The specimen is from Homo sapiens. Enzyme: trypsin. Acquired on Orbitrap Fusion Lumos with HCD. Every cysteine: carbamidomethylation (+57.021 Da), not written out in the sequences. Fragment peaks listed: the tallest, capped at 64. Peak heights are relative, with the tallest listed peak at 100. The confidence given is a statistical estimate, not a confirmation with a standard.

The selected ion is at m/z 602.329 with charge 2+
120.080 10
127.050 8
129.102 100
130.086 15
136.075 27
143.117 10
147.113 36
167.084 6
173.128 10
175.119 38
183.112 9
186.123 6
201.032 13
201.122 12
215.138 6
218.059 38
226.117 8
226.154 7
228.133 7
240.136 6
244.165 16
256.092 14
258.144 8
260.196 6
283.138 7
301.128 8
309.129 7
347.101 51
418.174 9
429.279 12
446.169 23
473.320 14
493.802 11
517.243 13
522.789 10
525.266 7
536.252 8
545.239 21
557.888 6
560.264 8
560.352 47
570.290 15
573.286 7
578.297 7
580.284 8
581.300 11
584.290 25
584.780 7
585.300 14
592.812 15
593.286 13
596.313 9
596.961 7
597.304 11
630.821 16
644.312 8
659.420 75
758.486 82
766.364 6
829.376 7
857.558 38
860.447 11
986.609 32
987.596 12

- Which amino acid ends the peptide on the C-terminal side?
  The residue is arginine (R).

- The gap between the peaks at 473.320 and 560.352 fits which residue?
  The distance between the peaks is 87.032, which fits the residue mass of serine (S), 87.032.

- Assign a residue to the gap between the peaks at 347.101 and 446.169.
  The two peaks differ by 99.068; this matches valine (V), residue mass 99.068.

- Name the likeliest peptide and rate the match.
  GCEVVVSGKLR
Match confidence: almost certain
Not ruled out: -

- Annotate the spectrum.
  * 758.49 = y7
* 659.42 = y6
* 347.10 = b3
* 560.35 = y5
* 218.06 = b2
* 857.56 = y8
* 175.12 = y1
* 986.61 = y9
* 446.17 = b4
* 545.24 = b5
* 473.32 = y4
* 517.24 = a5
* 429.28 = y8++
* 493.80 = y9++
* 418.17 = a4
* 644.31 = b6
* 186.12 = internal GK

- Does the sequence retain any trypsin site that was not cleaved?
  1, namely after K9.

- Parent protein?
  Small ribosomal subunit protein uS3 (RPS3, P23396), residues 133 to 143.

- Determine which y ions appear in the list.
  y1, y4, y5, y6, y7, y8 and y9.